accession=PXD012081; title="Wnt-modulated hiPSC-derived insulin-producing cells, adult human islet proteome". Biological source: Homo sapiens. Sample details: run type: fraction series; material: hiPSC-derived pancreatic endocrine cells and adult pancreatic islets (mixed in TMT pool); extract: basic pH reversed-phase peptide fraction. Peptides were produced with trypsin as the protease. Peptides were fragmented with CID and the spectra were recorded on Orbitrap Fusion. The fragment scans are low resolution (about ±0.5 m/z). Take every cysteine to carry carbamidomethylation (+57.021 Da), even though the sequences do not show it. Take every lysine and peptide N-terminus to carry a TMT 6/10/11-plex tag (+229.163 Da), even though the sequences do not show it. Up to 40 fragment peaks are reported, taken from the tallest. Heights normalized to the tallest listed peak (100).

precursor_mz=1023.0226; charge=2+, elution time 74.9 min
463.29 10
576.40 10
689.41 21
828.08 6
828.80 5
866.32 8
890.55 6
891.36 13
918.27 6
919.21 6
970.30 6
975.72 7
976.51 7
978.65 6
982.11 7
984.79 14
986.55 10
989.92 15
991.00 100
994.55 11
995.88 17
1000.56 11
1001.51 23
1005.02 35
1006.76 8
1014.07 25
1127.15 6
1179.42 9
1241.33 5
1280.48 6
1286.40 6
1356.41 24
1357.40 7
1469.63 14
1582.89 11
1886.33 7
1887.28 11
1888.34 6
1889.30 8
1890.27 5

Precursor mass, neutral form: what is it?
2044.031 Da. Working: subtract the proton mass 1.00728 from the m/z, then multiply by 2.

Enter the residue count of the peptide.
It has 14 residues.

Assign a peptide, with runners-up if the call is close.
1. SNSCSTFNNDILSK (prob. 99%)

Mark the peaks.
463.29 y2
576.40 y3
689.41 y4
866.32 b6
1014.07 precursor-H2O^2
1356.41 b10
1357.40 b10 13C
1469.63 b11
1582.89 b12

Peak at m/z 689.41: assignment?
The peak at m/z 689.41 is y4: the last 4 residues (ILSK), charge 1+.

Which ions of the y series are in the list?
y2, y3 and y4.